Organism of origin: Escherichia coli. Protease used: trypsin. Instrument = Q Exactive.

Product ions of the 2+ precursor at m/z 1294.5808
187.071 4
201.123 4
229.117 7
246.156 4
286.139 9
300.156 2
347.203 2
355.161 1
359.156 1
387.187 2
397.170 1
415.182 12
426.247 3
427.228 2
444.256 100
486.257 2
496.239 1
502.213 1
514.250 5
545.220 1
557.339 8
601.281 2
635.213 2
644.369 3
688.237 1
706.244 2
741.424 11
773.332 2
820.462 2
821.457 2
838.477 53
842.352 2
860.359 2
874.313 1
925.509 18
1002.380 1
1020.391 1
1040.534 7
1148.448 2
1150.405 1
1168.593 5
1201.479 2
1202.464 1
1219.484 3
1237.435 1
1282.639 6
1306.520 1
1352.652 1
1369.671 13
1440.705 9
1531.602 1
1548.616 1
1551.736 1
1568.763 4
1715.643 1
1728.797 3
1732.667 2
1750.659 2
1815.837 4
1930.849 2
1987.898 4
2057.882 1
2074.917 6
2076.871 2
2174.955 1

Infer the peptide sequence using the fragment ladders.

Precursor m/z 1294.5808, charge 2+, neutral mass 2587.147 Da.

y ions, from the C-terminus, starting at water plus a proton (19.018):
y2 246.156: +227.138 = a gap consistent with A + R, or L/I + N, or Q + V
y3 347.203: +101.047 = T
y4 444.256: +97.053 = P
y5 557.339: +113.083 = L/I
y6 644.369: +87.030 = S
y7 741.424: +97.055 = P
y8 838.477: +97.053 = P
y9 925.509: +87.032 = S
y10 1040.534: +115.025 = D
y11 1168.593: +128.059 = Q
y12 1282.639: +114.046 = N
y13 1369.671: +87.032 = S
y14 1440.705: +71.034 = A
y15 1568.763: +128.058 = Q
y16 1728.797: +160.034 = C(+57.02)
y17 1815.837: +87.040 = S
y18 1930.849: +115.012 = D
y20 2074.917: +144.068 = a gap consistent with G + S
Last y ion to MH+: 513.24 = an unassigned stretch

In the b series, reading runs from the N-terminus and begins at a proton (1.007):
b2 229.117: +228.110 = a gap consistent with D + L/I, or E + V, or M + P
b3 286.139: +57.022 = G
b4 415.182: +129.043 = E
b5 514.250: +99.068 = V
b6 601.281: +87.031 = S
b8 773.332: +172.051 = a gap consistent with D + G
b9 860.359: +87.027 = S
b10 1020.391: +160.032 = C(+57.02)
b11 1148.448: +128.057 = Q
b12 1219.484: +71.036 = A
b13 1306.520: +87.036 = S
b15 1548.616: +242.096 = a gap consistent with N + Q

b 601.281 plus y 1930.849 differs from the neutral mass plus two protons by 57.03 = G

Reading, N- to C-terminus: <gap 228.110>GEVSGDSC[+57.0215]QASNQDSPPSLPT<gap 227.138> (unresolved stretches are given as masses). Read L as L or I.

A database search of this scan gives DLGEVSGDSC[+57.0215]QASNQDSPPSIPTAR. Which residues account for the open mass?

DL weighs 228.111, for the gap of 228.110.
AR weighs 227.138, for the gap of 227.138.
The whole peptide comes to 2587.146 Da, against 2587.147 measured.

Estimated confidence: near certain
Fragment matches:
246.16 y2
347.20 y3
444.26 y4
557.34 y5
644.37 y6
741.42 y7
838.48 y8
925.51 y9
1040.53 y10
1168.59 y11
1282.64 y12
1369.67 y13
1440.71 y14
1568.76 y15
1728.80 y16
1815.84 y17
1930.85 y18
2074.92 y20
229.12 b2
286.14 b3
415.18 b4
514.25 b5
601.28 b6
773.33 b8
860.36 b9
1020.39 b10
1148.45 b11
1219.48 b12
1306.52 b13
1548.62 b15
426.25 y4-H2O
427.23 y4-NH3
820.46 y8-H2O
821.46 y8-NH3
1352.65 y13-NH3
1551.74 y15-NH3
2057.88 y20-NH3
397.17 b4-H2O
496.24 b5-H2O
842.35 b9-H2O
1002.38 b10-H2O
1201.48 b12-H2O
1202.46 b12-NH3
1531.60 b15-NH3
1732.67 b17-H2O
201.12 a2
387.19 a4
486.26 a5
187.07 int. GE
300.16 int. LGE
359.16 int. VSGD